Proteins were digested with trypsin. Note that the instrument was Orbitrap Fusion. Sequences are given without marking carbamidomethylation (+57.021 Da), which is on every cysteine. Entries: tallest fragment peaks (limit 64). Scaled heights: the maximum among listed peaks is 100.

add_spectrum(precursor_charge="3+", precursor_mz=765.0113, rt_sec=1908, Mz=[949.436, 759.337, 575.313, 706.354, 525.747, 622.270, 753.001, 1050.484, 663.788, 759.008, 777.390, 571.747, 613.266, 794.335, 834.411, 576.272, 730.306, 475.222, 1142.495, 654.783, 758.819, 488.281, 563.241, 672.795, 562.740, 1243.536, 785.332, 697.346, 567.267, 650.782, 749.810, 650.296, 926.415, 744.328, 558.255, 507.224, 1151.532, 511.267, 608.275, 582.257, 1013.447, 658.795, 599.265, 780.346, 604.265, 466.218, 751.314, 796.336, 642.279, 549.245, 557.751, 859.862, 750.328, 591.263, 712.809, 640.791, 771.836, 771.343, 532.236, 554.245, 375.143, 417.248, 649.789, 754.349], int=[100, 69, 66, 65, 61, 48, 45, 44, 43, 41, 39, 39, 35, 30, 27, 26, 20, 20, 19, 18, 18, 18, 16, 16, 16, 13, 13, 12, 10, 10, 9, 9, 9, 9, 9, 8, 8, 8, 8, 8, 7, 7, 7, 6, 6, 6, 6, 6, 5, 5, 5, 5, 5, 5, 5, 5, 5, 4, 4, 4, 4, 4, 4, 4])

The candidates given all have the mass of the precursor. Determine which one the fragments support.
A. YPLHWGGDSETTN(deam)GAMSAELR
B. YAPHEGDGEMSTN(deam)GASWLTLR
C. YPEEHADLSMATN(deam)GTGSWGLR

Select A (YPLHWGGDSETTN(deam)GAMSAELR). How many b and y ions does each candidate match? 27 for A, 0 for B and 0 for C.

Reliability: 0.99
Assignments: 949.436 -> y9, 759.337 -> parent-17^3+, 575.313 -> y5, 706.354 -> y6, 525.747 -> y10^2+, 622.270 -> b11^2+, 1050.484 -> y10, 663.788 -> b12-18^2+, 759.008 -> parent-18^3+, 777.390 -> y7, 571.747 -> b10^2+, 613.266 -> b11-18^2+, 794.335 -> b15^2+, 834.411 -> y8, 576.272 -> y11^2+, 730.306 -> b13^2+, 475.222 -> y9^2+, 1142.495 -> b10, 758.819 -> b14^2+, 488.281 -> y4, 563.241 -> b10-18^2+ 13C, 672.795 -> b12^2+, 562.740 -> b10-18^2+, 1243.536 -> b11, 785.332 -> b15-18^2+, 697.346 -> b5, 567.267 -> y11-18^2+, 749.810 -> b14-18^2+, 926.415 -> b8, 507.224 -> b9^2+, 1151.532 -> y11, 511.267 -> b4, 1013.447 -> b9, 466.218 -> y9-18^2+, 859.862 -> b16^2+, 640.791 -> y12^2+, 417.248 -> y3